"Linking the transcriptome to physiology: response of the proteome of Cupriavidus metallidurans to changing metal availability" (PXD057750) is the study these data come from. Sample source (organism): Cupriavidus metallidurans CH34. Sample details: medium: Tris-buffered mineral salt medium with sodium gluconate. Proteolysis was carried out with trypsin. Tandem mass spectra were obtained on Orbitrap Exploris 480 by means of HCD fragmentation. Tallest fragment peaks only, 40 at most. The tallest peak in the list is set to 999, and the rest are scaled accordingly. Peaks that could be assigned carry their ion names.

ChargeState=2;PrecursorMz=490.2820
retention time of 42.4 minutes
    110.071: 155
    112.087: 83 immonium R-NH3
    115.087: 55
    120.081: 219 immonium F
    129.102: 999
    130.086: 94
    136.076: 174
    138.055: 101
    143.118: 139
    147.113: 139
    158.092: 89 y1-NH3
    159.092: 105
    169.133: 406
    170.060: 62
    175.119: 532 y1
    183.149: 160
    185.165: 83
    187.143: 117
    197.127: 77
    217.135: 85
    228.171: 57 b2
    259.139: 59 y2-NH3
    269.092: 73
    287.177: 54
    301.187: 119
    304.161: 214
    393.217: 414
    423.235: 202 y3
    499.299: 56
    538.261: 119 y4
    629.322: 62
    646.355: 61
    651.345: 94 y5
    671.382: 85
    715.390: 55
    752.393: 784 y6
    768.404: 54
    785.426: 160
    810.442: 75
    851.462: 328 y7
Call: KVTIDFTR
Estimated confidence: high
PTMs: none; Elemental formula: C44H74N12O13; Precursor mass error: -0.4 ppm; Intensity explained: 37%; Protein: Penicillin amidase (Peptidase S45) (Rmet_5635, Q1LBI2)